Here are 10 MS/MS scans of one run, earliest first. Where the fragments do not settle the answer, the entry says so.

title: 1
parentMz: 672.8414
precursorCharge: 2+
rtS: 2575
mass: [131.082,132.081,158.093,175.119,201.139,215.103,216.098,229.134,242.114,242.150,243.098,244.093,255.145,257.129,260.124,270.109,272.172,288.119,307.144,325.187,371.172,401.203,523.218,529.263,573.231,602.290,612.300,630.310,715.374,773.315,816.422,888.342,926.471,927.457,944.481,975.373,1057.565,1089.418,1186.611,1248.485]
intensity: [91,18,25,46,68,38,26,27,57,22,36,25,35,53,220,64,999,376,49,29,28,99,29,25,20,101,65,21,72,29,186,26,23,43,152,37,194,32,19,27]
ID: [+57.0215]-TELQTITNDPR (prob. 85%)
Marked peaks: a1 at 131.082, y1-17 at 158.093, y1 at 175.119, internal TN at 216.098, internal LQ at 242.150, y2-17 at 255.145, a2 at 260.124, b2-18 at 270.109, y2 at 272.172, b2 at 288.119, b3 at 401.203, b4 at 529.263, y5 at 602.290, b5-18 at 612.300, b5 at 630.310, y6 at 715.374, y7 at 816.422, y8-18 at 926.471, y8-17 at 927.457, y8 at 944.481, y9 at 1057.565, y10 at 1186.611

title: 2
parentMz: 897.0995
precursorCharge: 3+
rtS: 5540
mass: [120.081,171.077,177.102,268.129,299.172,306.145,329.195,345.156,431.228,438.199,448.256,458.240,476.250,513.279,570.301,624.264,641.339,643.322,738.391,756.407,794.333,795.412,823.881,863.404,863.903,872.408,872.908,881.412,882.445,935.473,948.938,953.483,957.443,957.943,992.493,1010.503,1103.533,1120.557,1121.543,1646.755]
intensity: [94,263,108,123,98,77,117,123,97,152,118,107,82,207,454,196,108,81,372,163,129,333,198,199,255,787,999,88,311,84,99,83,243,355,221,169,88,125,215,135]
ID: GFTGLQGLPGPP[+15.9949]GPSGDQGASGPAGPSGPR (prob. 30%)
Marked peaks: imm(F) at 120.081, internal P[+15.9949]G at 171.077, a2 at 177.102, internal GPP[+15.9949] at 268.129, internal GLQ at 299.172, b3 at 306.145, y3 at 329.195, b4-18 at 345.156, a5 at 448.256, b5-18 at 458.240, b5 at 476.250, y5 at 513.279, y6 at 570.301, y7 at 641.339, b7-18 at 643.322, y8 at 738.391, b8-18 at 756.407, y9 at 795.412, y19-18^2 at 823.881, y20-18^2 at 872.408, y20-18^2 isotope at 872.908, y20^2 at 881.412, y10 at 882.445, y11-18 at 935.473, y11 at 953.483, y12-18 at 992.493, y12 at 1010.503, y19-18 at 1646.755

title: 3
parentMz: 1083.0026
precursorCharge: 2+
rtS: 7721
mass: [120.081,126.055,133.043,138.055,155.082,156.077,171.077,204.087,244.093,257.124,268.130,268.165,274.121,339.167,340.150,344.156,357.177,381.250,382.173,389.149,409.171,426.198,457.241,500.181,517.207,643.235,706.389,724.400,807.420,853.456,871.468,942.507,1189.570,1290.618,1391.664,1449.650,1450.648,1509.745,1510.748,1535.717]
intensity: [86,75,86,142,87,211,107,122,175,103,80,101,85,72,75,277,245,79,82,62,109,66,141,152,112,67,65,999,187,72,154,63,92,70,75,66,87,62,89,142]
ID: QDLC[+57.0215]LGSTTSC[+57.0215]AFPGLISTH (prob. 99%)
Marked peaks: imm(F) at 120.081, imm(C(cam)) at 133.043, internal PG at 155.082, y1 at 156.077, b2 at 244.093, y2 at 257.124, internal PGL at 268.165, internal LC[+57.0215] at 274.121, b3-18 at 339.167, b3-17 at 340.150, y3 at 344.156, b3 at 357.177, internal PGLI at 381.250, internal DLC[+57.0215] at 389.149, y4 at 457.241, b4-17 at 500.181, b4 at 517.207, y7-18 at 706.389, y7 at 724.400, y8-18 at 853.456, y8 at 871.468, y9 at 942.507, y11 at 1189.570, y12 at 1290.618, y13 at 1391.664, y15 at 1535.717

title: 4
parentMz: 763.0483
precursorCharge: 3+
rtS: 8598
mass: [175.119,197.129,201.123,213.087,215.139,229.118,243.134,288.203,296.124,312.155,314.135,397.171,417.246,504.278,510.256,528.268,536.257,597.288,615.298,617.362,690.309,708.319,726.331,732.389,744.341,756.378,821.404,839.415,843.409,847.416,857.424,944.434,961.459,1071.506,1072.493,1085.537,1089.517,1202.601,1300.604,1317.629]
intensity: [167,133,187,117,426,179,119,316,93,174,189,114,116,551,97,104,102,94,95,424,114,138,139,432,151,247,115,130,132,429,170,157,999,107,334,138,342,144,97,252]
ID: EISPDTTLLDLQNN[+0.9840]DISELR (prob. 98%)
Marked peaks: y1 at 175.119, internal IS at 201.123, internal PD at 213.087, a2 at 215.139, internal LD at 229.118, b2 at 243.134, y2 at 288.203, internal PDT-18 at 296.124, b3-18 at 312.155, internal PDT at 314.135, y3 at 417.246, y4 at 504.278, internal PDTTL at 528.268, y9-18^2 at 536.257, y5 at 617.362, b7-18 at 726.331, y6 at 732.389, b7 at 744.341, b8-18 at 839.415, y7 at 847.416, b8 at 857.424, y8-17 at 944.434, y8 at 961.459, y9-18 at 1071.506, y9-17 at 1072.493, b10 at 1085.537, y9 at 1089.517, y10 at 1202.601, y11-17 at 1300.604, y11 at 1317.629

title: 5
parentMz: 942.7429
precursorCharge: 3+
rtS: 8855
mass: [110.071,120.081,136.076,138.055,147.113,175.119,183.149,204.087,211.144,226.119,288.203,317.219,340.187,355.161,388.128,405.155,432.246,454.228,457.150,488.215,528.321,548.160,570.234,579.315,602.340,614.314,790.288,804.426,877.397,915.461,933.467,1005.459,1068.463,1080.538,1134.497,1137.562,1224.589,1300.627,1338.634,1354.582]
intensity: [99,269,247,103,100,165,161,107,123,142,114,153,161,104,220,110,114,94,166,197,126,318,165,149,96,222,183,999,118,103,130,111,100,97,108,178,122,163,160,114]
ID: [+27.9949]-NMNC[+57.0215]IEMGGNPLENSGFEPGAFDGLK (prob. 90%)
Marked peaks: imm(F) at 120.081, y1 at 147.113, internal PL-28 at 183.149, internal PL at 211.144, internal PGA at 226.119, y3 at 317.219, internal PLE at 340.187, internal EPGA at 355.161, b3 at 388.128, y4 at 432.246, internal NPLE at 454.228, internal PGAFD at 488.215, b4 at 548.160, y5 at 579.315, b6 at 790.288, y8 at 804.426, y9-18 at 915.461, y9 at 933.467, y10 at 1080.538, y11 at 1137.562, y12 at 1224.589, y13 at 1338.634

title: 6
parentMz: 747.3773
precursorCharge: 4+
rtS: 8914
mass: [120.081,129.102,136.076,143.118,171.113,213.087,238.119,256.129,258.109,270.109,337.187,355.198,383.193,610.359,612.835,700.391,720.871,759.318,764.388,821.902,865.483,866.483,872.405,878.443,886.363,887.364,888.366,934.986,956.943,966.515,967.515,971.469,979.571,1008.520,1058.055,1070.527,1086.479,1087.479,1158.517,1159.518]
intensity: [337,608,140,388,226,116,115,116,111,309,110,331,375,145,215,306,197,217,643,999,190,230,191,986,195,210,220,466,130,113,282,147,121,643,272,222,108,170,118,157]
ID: AVESDAADIVFLIDSSEGVRPDGFAHIR (prob. 90%)
Marked peaks: imm(F) at 120.081, a2 at 143.118, b2 at 171.113, internal PD at 213.087, internal DAA at 258.109, internal PDG at 270.109, y11^2 at 612.835, y6 at 700.391, y13^2 at 720.871, b8 at 759.318, y14^2 at 764.388, y15^2 at 821.902, b9 at 872.405, y16^2 at 878.443, y17^2 at 934.986, b10 at 971.469, y18^2 at 1008.520, y19^2 at 1058.055

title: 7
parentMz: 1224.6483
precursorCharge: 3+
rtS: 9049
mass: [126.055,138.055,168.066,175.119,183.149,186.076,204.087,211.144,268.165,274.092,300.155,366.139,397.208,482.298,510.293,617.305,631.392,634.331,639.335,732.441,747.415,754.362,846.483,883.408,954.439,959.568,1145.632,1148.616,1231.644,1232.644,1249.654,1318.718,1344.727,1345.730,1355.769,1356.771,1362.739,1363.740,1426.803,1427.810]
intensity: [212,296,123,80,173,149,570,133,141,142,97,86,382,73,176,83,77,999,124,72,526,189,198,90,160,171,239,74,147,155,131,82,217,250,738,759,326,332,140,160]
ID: APVILHTSQSNTIPLGELEDEAPLGELVLPSGAFR via the M+1 peak (prob. 90%)
Marked peaks: y1 at 175.119, internal IP-28 at 183.149, internal IP at 211.144, b3 at 268.165, internal LGE at 300.155, internal PLGE at 397.208, internal PLGEL at 510.293, y6-17 at 617.305, b6 at 631.392, y6 at 634.331, internal PLGELE at 639.335, b7 at 732.441, y7 at 747.415, y8 at 846.483, y9 at 959.568, y11 at 1145.632, b11 at 1148.616, b12-18 at 1231.644, b12-18 isotope at 1232.644, b12 at 1249.654, b13-18 at 1344.727, b13-18 isotope at 1345.730, y13 at 1355.769, y13 isotope at 1356.771, b13 at 1362.739, b13 isotope at 1363.740, y14 at 1426.803, y14 isotope at 1427.810

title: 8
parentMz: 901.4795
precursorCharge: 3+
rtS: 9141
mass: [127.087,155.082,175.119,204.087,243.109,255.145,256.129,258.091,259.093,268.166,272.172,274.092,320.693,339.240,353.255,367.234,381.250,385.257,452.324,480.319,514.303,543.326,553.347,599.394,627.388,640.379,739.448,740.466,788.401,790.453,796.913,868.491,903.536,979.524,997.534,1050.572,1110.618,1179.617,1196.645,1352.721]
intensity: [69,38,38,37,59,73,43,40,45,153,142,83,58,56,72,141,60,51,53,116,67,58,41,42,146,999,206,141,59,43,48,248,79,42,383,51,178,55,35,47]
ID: unidentified

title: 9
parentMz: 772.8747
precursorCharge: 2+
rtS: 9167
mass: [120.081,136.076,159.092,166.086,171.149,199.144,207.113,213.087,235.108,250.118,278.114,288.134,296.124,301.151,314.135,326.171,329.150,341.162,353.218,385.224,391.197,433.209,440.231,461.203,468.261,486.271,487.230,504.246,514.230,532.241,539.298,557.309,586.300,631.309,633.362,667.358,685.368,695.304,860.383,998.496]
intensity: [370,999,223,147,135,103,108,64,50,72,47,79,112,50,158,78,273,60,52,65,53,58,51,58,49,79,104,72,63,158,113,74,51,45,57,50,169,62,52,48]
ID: VVWTAQPDTFAYF (prob. 99%)
Marked peaks: imm(F) at 120.081, imm(Y) at 136.076, imm(W) at 159.092, y1 at 166.086, a2 at 171.149, b2 at 199.144, internal AY-28 at 207.113, internal PD at 213.087, internal AY at 235.108, internal WT at 288.134, internal PDT-18 at 296.124, internal TAQ at 301.151, internal PDT at 314.135, y2 at 329.150, b3 at 385.224, internal PDTF at 461.203, b4-18 at 468.261, b4 at 486.271, internal WTAQ at 487.230, internal PDTFA at 532.241, b5-18 at 539.298, b5 at 557.309, b6-18 at 667.358, b6 at 685.368, internal PDTFAY at 695.304, y7 at 860.383, b9 at 998.496

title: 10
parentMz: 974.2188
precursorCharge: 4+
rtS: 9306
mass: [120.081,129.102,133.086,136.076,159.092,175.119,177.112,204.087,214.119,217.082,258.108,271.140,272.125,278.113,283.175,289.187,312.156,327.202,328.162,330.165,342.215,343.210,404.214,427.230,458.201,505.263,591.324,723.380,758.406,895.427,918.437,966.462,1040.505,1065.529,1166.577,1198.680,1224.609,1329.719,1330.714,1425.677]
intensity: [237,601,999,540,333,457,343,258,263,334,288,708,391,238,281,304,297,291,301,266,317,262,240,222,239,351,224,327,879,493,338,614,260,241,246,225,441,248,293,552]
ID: not identified

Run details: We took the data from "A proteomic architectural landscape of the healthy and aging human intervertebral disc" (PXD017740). The sample was obtained from Homo sapiens. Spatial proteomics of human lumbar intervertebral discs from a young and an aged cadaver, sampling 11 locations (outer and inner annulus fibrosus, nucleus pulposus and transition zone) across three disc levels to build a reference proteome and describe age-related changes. Sample conditions: material: intervertebral disc; extract: 4M guanidine hydrochloride extract, tryptic peptides; fraction: high pH reversed-phase fraction 2. Peptides were generated by digestion with trypsin. The peptide ions were fragmented by HCD; the mass spectrometer was Orbitrap Fusion Lumos.